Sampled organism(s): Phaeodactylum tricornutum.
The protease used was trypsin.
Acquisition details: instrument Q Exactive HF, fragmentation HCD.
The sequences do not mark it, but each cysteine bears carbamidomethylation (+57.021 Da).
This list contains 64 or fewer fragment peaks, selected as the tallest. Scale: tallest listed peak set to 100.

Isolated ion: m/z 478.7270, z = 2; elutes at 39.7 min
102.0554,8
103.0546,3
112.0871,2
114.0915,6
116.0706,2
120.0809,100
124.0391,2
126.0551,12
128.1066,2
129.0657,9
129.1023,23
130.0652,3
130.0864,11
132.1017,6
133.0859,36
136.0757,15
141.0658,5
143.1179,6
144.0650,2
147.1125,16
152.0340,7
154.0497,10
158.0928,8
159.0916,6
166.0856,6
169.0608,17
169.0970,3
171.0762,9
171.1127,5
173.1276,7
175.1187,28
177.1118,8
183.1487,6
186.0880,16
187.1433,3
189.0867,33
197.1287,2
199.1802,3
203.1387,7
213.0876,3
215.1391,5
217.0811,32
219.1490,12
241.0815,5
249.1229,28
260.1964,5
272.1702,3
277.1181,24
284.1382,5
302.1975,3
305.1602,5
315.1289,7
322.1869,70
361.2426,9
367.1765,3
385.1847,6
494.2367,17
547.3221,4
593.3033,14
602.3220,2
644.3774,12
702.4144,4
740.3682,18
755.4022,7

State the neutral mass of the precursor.
955.439 Da [(m/z − 1.00728) × 2].

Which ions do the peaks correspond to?
102.0554 [immonium E]; 112.0871 [immonium R-NH3]; 120.0809 [immonium F]; 158.0928 [y1-NH3]; 175.1187 [y1]; 189.0867 [a2]; 217.0811 [b2]; 249.1229 [internal-EF-CO]; 277.1181 [internal-EF]; 305.1602 [y2-NH3]; 322.1869 [y2]; 494.2367 [y4]; 593.3033 [y5]; 740.3682 [y6]

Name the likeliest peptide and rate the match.
SEFVGDFR (0.99)

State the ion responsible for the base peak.
The peak at m/z 120.0809 is assigned to immonium F, which represents the immonium ion of phenylalanine.

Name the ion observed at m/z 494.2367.
The signal at m/z 494.2367 is annotated y4: the last 4 residues (GDFR), charge 1+.

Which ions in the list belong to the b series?
b2.